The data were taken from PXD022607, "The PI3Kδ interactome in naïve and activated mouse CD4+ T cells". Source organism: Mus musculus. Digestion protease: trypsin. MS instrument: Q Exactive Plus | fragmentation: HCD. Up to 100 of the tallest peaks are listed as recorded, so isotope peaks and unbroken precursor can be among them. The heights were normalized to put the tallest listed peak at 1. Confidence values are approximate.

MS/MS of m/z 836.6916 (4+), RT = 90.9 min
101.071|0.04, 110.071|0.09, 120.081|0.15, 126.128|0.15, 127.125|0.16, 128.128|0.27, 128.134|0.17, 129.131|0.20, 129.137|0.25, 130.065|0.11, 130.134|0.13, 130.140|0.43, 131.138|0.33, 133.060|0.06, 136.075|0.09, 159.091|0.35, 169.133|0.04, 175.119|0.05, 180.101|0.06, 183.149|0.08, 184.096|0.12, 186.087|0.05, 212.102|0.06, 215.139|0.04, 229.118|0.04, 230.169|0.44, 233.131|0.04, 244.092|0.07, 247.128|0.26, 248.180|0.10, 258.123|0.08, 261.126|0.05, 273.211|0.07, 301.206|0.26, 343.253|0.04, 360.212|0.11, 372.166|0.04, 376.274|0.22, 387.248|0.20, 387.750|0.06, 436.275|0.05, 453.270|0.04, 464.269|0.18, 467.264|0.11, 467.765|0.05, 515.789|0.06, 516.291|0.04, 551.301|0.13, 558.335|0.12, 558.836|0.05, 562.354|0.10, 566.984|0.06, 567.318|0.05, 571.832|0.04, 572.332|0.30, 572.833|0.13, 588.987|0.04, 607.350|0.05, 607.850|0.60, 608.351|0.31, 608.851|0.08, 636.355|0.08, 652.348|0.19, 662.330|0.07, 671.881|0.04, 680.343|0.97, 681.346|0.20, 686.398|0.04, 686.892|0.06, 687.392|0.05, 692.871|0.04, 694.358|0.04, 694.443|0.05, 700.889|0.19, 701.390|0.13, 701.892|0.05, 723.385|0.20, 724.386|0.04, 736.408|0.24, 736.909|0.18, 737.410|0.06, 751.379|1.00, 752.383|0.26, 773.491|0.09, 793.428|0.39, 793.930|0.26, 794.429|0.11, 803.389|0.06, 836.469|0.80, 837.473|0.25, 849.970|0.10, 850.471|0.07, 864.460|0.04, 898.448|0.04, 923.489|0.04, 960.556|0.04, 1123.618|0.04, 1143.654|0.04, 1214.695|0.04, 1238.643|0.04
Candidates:
  [TMT6plex]-K[TMT6plex]ADC[Carbamidomethyl]PIAWANLM[Oxidation]LFDYK[Succinyl]DQLK[TMT6plex] 0.85
Modifications: a TMT 6/10/11-plex tag on the N-terminus, a TMT 6/10/11-plex tag on K1, carbamidomethylation on C4, oxidation on M12, succinylation on K17 and a TMT 6/10/11-plex tag on K21; Formula: C144[13C]12H242N31[15N]3O42S2; Calculated monoisotopic mass: 3342.7601 Da; Precursor mass error: -6.8 ppm; Cleavages seen: 14 of 20; Precursor neutral mass: 3342.737 Da
Assignments: 101.07 imm Q, 120.08 imm F, 126.13 reporter, 127.13 reporter, 128.13 reporter, 128.13 reporter, 129.13 reporter, 129.14 reporter, 130.13 reporter, 130.14 reporter, 131.14 reporter, 136.08 imm Y, 159.09 imm W, 230.17 whole tag, 372.17 int(WAN), 376.27 y1, 387.25 b3²⁺, 387.75 b3²⁺+i, 467.26 b4²⁺, 467.77 b4²⁺+i, 515.79 b5²⁺, 516.29 b5²⁺+i, 572.33 b6²⁺, 572.83 b6²⁺+i, 607.85 b7²⁺, 608.35 b7²⁺+i, 608.85 b7²⁺+2i, 700.89 b8²⁺, 701.39 b8²⁺+i, 701.89 b8²⁺+2i, 736.41 b9²⁺, 736.91 b9²⁺+i, 737.41 b9²⁺+2i, 773.49 b3, 793.43 b10²⁺, 793.93 b10²⁺+i, 794.43 b10²⁺+2i, 849.97 b11²⁺, 850.47 b11²⁺+i, 923.49 b12²⁺, 960.56 y5, 1123.62 y6, 1143.65 b6, 1214.70 b7, 1238.64 y7